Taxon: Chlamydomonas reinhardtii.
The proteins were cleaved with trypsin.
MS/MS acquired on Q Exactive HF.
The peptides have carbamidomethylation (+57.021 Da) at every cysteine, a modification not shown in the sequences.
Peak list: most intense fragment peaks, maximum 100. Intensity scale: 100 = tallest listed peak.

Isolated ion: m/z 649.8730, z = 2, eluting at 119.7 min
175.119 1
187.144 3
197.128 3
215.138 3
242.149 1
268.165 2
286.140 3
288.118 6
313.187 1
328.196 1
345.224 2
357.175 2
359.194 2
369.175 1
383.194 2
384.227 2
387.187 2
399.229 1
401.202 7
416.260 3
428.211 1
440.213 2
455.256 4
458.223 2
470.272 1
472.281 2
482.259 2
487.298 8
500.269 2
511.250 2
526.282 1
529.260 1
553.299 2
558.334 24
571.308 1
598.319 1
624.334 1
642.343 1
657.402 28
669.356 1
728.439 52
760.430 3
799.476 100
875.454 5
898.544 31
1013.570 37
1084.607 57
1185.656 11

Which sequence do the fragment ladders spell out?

Converting the precursor at m/z 649.8730 (2+) to neutral mass gives 1297.731 Da.

Stepping through the y ions from the C-terminus, beginning from water plus a proton (19.018):
y1 175.119: +156.101 = R
y3 345.224: +170.105 = a gap that may be A + V, or G + L/I (this step gives no order)
y4 416.260: +71.036 = A
y5 487.298: +71.038 = A
y6 558.334: +71.036 = A
y7 657.402: +99.068 = V
y8 728.439: +71.037 = A
y9 799.476: +71.037 = A
y10 898.544: +99.068 = V
y11 1013.570: +115.026 = D
y12 1084.607: +71.037 = A
y13 1185.656: +101.049 = T
How far from the last y ion to MH+? 113.08 = L/I

From the N-terminus, the b series, with one proton (1.007) as its origin:
b2 215.138: +214.131 = a gap that may be L/I + T (this step gives no order)
b? 401.202: +186.064 = a gap that may be W, or A + D, or E + G (this step gives no order)
b? 500.269: +99.067 = V
b? 571.308: +71.039 = A
b? 642.343: +71.035 = A

Sequence with mass gaps: LTADVAAVAAA[170.105]R. L stands for leucine or isoleucine, which have the same mass.

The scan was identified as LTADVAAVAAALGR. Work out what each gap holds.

170.105: LG, 170.106 by calculation
The peptide's calculated mass is 1297.735 Da.

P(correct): 0.99
What each peak is:
175.119: y1
345.224: y3
416.260: y4
487.298: y5
558.334: y6
657.402: y7
728.439: y8
799.476: y9
898.544: y10
1013.570: y11
1084.607: y12
1185.656: y13
215.138: b2
401.202: b4
500.269: b5
571.308: b6
642.343: b7
328.196: y3-NH3
399.229: y4-NH3
470.272: y5-NH3
197.128: b2-H2O
268.165: b3-H2O
383.194: b4-H2O
482.259: b5-H2O
553.299: b6-H2O
624.334: b7-H2O
187.144: a2
242.149: int VAA
286.140: int ADV
288.118: int TAD
313.187: int AAVA
357.175: int ADVA
387.187: int TADV